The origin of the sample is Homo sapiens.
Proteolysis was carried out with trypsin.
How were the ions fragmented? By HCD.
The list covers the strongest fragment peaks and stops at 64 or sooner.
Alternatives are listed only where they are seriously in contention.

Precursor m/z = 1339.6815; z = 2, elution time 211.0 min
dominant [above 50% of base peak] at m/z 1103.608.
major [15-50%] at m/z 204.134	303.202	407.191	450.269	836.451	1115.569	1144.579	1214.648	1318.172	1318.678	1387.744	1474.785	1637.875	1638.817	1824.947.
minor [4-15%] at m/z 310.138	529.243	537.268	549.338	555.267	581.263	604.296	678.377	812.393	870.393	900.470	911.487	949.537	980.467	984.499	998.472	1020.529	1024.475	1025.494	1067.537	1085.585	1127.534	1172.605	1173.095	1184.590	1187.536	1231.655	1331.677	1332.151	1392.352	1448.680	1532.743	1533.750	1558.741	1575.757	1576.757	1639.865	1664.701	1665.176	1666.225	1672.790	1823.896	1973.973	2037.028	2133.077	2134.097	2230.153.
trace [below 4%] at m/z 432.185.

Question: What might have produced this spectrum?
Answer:
- [Carbamyl]-KYGGPPPDSVYSGVQPGIGTEVFVGK	very high, 99%

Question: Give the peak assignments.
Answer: 204.134 y2, 303.202 y3, 310.138 internal PPD, 407.191 internal PPPD, 432.185 b4-NH3, 450.269 y4, 529.243 b5-NH3, 549.338 y5, 678.377 y6, 836.451 y8, 949.537 y9, 1024.475 b10-NH3, 1085.585 y11-H2O, 1103.608 y11, 1115.569 y22++, 1172.605 y24++, 1187.536 b11-NH3, 1214.648 y12-NH3, 1231.655 y12, 1387.744 y14, 1474.785 y15, 1558.741 b15-NH3, 1575.757 b15, 1576.757 b15 M+1, 1637.875 y16, 1672.790 b16, 2133.077 y21, 2134.097 y21 M+1, 2230.153 y22

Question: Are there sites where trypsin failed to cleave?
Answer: The number of missed sites is 1: after K1.

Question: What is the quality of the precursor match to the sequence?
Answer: Theory gives m/z 1339.6767; the error is then +3.6 ppm.

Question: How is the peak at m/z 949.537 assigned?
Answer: The m/z 949.537 peak is y9, meaning the last 9 residues (IGTEVFVGK), charge 1+.

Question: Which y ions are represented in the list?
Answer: y2, y3, y4, y5, y6, y8, y9, y11, y12, y14, y15, y16, y21, y22 and y24.